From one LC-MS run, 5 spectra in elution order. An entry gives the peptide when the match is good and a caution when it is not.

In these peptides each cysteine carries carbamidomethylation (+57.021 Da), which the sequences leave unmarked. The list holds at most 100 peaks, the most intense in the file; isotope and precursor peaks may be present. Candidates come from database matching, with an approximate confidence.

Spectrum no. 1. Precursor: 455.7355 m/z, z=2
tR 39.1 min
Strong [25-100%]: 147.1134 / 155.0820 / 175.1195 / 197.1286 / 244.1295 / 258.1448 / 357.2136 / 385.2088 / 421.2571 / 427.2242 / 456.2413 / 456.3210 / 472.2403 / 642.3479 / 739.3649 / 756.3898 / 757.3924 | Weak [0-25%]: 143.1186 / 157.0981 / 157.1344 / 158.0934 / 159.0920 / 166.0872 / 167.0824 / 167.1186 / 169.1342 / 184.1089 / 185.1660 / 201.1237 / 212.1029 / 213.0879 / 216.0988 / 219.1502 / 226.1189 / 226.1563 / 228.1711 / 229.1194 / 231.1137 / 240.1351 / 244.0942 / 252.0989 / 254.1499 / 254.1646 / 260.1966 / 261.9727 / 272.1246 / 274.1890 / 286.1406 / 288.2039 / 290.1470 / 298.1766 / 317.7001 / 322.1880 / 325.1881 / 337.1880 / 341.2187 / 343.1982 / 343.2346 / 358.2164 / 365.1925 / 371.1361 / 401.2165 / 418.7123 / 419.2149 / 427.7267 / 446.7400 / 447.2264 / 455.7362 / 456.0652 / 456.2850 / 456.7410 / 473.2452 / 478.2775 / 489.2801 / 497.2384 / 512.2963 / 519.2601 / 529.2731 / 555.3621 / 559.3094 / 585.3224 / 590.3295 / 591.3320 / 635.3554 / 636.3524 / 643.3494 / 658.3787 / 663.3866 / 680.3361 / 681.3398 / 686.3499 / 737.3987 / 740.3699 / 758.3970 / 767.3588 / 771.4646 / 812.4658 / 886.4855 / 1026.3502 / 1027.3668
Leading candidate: GPNGLDLN(-17.03)K (0.75)
Peak annotations: 357.2136 y3, 756.3898 y7, 642.3479 y6, 757.3924 y7 M+1, 739.3649 y7-NH3, 472.2403 y4, 147.1134 y1, 155.0820 b2, 427.2242 y8^2+, 244.1295 y2, 643.3494 y6 M+1, 418.7123 y8-NH3^2+, 226.1189 y2-H2O, 427.7267 y8^2+ M+1, 585.3224 y5, 358.2164 y3 M+1, 740.3699 y7-NH3 M+1, 758.3970 y7 M+2, 419.2149 y8-NH3^2+ M+1, 252.0989 b3-NH3, 447.2264 precursor-NH3^2+, 455.7362 precursor^2+, 473.2452 y4 M+1, 497.2384 PNGLD internal, 286.1406 GLD internal

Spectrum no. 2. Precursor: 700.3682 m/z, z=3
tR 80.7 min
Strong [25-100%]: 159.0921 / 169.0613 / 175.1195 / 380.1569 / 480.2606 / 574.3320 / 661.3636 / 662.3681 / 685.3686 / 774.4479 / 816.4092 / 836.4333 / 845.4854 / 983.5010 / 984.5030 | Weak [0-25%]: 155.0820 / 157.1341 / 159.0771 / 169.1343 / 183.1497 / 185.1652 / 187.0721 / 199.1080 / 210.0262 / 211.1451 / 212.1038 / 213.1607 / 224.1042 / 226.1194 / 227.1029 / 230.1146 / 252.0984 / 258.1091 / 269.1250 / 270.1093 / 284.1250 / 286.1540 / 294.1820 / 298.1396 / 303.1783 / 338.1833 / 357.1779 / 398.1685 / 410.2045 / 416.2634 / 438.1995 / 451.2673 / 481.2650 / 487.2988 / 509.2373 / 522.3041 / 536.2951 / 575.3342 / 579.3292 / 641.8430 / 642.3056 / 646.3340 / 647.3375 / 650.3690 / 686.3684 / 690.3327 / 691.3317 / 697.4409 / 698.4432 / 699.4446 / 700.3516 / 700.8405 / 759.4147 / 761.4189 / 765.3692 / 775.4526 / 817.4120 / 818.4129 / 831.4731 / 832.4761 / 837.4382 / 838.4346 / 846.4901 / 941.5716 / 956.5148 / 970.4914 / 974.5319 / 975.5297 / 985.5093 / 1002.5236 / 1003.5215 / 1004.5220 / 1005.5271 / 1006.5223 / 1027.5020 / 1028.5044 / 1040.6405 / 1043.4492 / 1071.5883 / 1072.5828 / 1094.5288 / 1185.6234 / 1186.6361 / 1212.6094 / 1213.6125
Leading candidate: LSHLAYMPGGPEALSSALQR via the M+1 peak (0.99)
PTMs: none; Molecular formula: C92H148N26O28S; Calculated monoisotopic mass: 2097.0677 Da; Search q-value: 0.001; Stretches of unproven order: L1-H3
Peak annotations: 661.3636 y6, 774.4479 y7, 816.4092 b7, 845.4854 y8, 685.3686 b6, 662.3681 y6 M+1, 574.3320 y5, 175.1195 y1, 1027.5020 b10, 438.1995 PGGPE internal, 817.4120 b7 M+1, 846.4901 y8 M+1, 775.4526 y7 M+1, 641.8430 y13^2+, 686.3684 b6 M+1, 212.1038 PGG internal, 522.3041 b5, 338.1833 b3, 298.1396 PEA internal, 536.2951 y10^2+, 1071.5883 y10, 974.5319 y9, 487.2988 y4, 1028.5044 b10 M+1, 1185.6234 y12, 451.2673 b4, 284.1250 GPE internal, 1072.5828 y10 M+1, 975.5297 y9 M+1, 575.3342 y5 M+1, 1186.6361 y12 M+1, 303.1783 y2, 509.2373 PGGPEA internal, 956.5148 y9-H2O, 818.4129 b7 M+2, 416.2634 y3, 286.1540 y2-NH3, 970.4914 b9

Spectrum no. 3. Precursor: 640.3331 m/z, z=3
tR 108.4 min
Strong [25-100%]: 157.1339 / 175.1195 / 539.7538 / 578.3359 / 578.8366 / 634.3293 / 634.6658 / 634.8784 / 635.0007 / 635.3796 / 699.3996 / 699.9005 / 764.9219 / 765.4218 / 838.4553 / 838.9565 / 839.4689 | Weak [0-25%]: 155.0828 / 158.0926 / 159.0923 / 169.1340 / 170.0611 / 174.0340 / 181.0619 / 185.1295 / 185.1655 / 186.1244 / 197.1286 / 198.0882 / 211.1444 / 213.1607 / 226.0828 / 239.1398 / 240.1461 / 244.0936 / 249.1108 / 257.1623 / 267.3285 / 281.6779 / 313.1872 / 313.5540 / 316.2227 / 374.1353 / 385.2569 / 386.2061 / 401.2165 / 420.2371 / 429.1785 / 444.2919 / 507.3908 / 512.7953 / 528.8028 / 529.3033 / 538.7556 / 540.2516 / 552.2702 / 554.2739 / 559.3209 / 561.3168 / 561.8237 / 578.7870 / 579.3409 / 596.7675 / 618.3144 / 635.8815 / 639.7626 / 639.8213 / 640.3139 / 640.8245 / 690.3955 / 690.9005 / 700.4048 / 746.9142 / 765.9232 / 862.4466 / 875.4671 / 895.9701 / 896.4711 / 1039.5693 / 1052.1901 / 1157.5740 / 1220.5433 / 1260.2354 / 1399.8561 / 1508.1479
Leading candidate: QDFMEIVE(-18.01)FLKRPER (0.75)
Peak annotations: 699.3996 y11^2+, 634.3293 precursor-H2O^3+, 699.9005 y11^2+ M+1, 634.8784 y10^2+, 634.6658 precursor-H2O^3+ M+1, 838.4553 y13^2+, 764.9219 y12^2+, 578.3359 y9^2+, 635.3796 y10^2+ M+1, 175.1195 y1, 765.4218 y12^2+ M+1, 838.9565 y13^2+ M+1, 578.8366 y9^2+ M+1, 635.0007 precursor-H2O^3+ M+2, 895.9701 y14^2+, 528.8028 y8^2+, 401.2165 y3, 529.3033 y8^2+ M+1, 226.0828 b2-H2O, 579.3409 y9^2+ M+2, 1039.5693 y8-NH3, 700.4048 y11^2+ M+2, 244.0936 b2, 765.9232 y12^2+ M+2, 690.9005 y11-H2O^2+ M+1, 690.3955 y11-H2O^2+, 635.8815 y10^2+ M+2, 374.1353 b3-NH3, 185.1655 IV-CO internal, 896.4711 y14^2+ M+1, 213.1607 IV internal, 158.0926 y1-NH3

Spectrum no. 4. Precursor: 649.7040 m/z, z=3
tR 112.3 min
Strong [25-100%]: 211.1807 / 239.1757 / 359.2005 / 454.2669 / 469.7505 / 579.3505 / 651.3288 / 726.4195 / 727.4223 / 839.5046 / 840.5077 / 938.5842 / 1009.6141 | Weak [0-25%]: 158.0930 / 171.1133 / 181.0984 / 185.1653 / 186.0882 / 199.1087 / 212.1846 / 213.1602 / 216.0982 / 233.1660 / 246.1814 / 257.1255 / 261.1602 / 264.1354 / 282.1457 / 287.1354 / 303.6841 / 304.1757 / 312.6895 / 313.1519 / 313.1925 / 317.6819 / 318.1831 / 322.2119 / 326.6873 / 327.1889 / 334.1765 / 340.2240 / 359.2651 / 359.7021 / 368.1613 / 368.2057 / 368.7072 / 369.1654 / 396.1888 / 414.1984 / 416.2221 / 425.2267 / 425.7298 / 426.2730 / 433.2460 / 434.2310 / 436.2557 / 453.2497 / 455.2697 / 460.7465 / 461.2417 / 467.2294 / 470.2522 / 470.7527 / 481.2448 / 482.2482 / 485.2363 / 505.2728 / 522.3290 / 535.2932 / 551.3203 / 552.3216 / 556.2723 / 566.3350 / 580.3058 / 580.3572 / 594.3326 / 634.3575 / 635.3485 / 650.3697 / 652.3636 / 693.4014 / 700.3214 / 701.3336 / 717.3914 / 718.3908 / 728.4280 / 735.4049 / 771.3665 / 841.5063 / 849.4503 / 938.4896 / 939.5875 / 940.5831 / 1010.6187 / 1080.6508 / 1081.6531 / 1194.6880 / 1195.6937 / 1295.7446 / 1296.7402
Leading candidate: (+26.02)-VITNPTTNAAVIFGYLVK (0.80)
Peak annotations: 211.1807 a2, 726.4195 y6, 839.5046 y7, 239.1757 b2, 579.3505 y5, 454.2669 b4, 840.5077 y7 M+1, 1009.6141 y9, 727.4223 y6 M+1, 368.1613 FGY internal, 436.2557 b4-H2O, 481.2448 IFGY internal, 216.0982 TN internal, 1010.6187 y9 M+1, 485.2363 PTTNA internal, 246.1814 y2, 735.4049 b7-H2O, 334.1765 GYL internal, 171.1133 AV internal, 185.1653 VI-CO internal, 318.1831 IFG internal, 359.2651 y3, 340.2240 b3, 1080.6508 y10, 522.3290 y4, 652.3636 b6, 414.1984 TNPT internal, 212.1846 a2 M+1, 938.4896 b9, 1194.6880 y11, 213.1602 VI internal, 455.2697 b4 M+1, 841.5063 y7 M+2, 634.3575 b6-H2O, 287.1354 TNA internal, 556.2723 PTTNAA internal, 1295.7446 y12, 551.3203 b5, 580.3572 y5 M+1, 158.0930 NA-CO internal, 186.0882 NA internal, 322.2119 b3-H2O, 433.2460 GYLV internal, 233.1660 IF-CO internal, 369.1654 FGY internal M+1, 199.1087 PT internal, 261.1602 IF internal, 728.4280 y6 M+2, 257.1255 NAA internal, 1296.7402 y12 M+1, 426.2730 a4, 849.4503 b8-H2O, 1195.6937 y11 M+1, 313.1519 TNP internal, 482.2482 IFGY internal M+1, 1081.6531 y10 M+1, 181.0984 PT-H2O internal

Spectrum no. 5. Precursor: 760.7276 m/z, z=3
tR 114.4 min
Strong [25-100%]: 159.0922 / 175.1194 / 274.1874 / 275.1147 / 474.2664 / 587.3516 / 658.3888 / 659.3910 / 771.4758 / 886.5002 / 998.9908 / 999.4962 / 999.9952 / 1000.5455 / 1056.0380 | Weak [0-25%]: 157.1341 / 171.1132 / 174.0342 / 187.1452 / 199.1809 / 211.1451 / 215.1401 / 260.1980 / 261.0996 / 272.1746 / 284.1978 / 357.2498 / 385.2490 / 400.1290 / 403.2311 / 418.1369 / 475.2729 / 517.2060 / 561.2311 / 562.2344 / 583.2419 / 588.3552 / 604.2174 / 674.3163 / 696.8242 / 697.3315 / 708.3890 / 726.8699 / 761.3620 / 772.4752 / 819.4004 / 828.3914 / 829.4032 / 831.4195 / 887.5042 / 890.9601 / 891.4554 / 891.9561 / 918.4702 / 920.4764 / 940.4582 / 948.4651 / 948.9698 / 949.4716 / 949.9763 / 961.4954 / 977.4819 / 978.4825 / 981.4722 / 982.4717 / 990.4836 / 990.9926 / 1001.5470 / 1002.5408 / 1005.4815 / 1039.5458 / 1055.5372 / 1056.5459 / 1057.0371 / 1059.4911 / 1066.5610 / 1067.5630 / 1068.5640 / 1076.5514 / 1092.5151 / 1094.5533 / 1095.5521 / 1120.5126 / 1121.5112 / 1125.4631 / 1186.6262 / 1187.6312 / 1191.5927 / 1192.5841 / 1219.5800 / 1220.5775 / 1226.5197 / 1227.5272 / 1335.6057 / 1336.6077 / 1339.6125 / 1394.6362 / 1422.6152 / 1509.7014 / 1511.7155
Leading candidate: GLLTDNTIMLWNDIALAEVR + a sodium ion in place of a proton (+21.982 Da) (site open) (0.90)
Peak annotations: 658.3888 y6, 159.0922 immonium W, 999.4962 y17^2+ M+1, 175.1194 y1, 999.9952 y17^2+ M+2, 771.4758 y7, 274.1874 y2, 998.9908 y17^2+, 587.3516 y5, 1056.0380 y18^2+ M+1, 1000.5455 y9, 659.3910 y6 M+1, 886.5002 y8, 474.2664 y4, 948.9698 y16^2+ M+1, 171.1132 b2, 1094.5533 b10, 1066.5610 a10, 772.4752 y7 M+1, 948.4651 y16^2+, 1055.5372 y18^2+, 1001.5470 y9 M+1, 1509.7014 b13, 981.4722 b9, 949.4716 y16^2+ M+2, 588.3552 y5 M+1, 1095.5521 b10 M+1, 1056.5459 y18^2+ M+2, 990.4836 y17-NH3^2+, 1186.6262 y10, 887.5042 y8 M+1, 990.9926 y17-NH3^2+ M+1, 1068.5640 a10 M+2, 949.9763 y16^2+ M+3, 982.4717 b9 M+1, 284.1978 b3, 403.2311 y3, 1067.5630 a10 M+1, 1187.6312 y10 M+1, 1076.5514 b10-H2O, 215.1401 LT internal, 187.1452 LT-CO internal, 357.2498 a4, 385.2490 b4, 475.2729 y4 M+1

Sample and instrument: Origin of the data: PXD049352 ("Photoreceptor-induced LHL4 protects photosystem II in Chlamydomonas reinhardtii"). This one is from Chlamydomonas reinhardtii. The study examines how the LHC-like protein LHL4, induced by UV-B and blue light photoreceptor signalling in Chlamydomonas reinhardtii, protects photosystem II under light stress. Crosslinking mass spectrometry was applied to LHL4-containing blue native gel bands from thylakoids to map its interaction with monomeric photosystem II core complexes. The peptides result from digestion with trypsin. Tandem mass spectra were obtained on Orbitrap Exploris 480.